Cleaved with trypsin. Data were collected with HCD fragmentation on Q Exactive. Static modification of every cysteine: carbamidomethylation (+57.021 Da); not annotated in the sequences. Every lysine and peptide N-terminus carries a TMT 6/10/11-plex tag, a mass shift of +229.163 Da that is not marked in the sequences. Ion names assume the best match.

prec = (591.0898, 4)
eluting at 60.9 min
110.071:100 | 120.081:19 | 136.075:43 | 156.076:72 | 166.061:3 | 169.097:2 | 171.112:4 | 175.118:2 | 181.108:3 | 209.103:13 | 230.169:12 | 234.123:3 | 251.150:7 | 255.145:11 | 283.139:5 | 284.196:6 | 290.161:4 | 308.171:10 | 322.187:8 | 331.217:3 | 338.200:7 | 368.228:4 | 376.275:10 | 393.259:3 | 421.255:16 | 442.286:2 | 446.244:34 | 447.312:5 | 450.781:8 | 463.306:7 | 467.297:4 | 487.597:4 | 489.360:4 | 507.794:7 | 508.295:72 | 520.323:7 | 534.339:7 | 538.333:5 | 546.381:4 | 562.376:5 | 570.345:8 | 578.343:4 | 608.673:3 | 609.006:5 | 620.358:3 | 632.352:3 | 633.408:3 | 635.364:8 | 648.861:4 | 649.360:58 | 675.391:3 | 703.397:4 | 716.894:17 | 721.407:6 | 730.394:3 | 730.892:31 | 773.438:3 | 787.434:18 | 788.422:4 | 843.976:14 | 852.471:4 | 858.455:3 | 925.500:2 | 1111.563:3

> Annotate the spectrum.
y1 +H (156.076); y2 +V (255.145); y3 +L (368.228); y4 +V (467.297); y5 +A (538.333); y6 +H (675.391); y6 2+ (338.200); b1 +T (331.217); b2 +D (446.244); b4 2+ +PK (450.781); b5 2+ +D (508.295); b8 2+ +PAN (649.360); b9 2+ +Y (730.892); b10 2+ +I (787.434); b11 2+ +L (843.976); b12 3+ +H (608.673); b13 3+ +A (632.352); int(PA) (169.097); int(AV) (171.112); int(HA-CO) (181.108); int(HA) (209.103); int(LH) (251.150); int(PAN) (283.139); int(AVL) (284.196); int(HAV) (308.171); int(LHA) (322.187); int(LHAV) (421.255); int(DPK) (570.345); int(PKDPAN) (852.471); imm. H (110.071); imm. Y (136.075); whole tag (230.169); b12 3+ 13C (609.006)

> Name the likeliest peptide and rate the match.
TDPKDPANYILHAVLVH
Posterior probability: 99%

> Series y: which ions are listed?
y1, y2, y3, y4, y5 and y6.

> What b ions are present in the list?
b1, b2, b4, b5, b8, b9, b10, b11, b12 and b13.

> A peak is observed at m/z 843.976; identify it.
The signal at m/z 843.976 is annotated b11 2+: the first 11 residues (TDPKDPANYIL), charge 2+.

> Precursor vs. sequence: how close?
The mass error is +1.8 ppm, as the calculated m/z is 591.0887.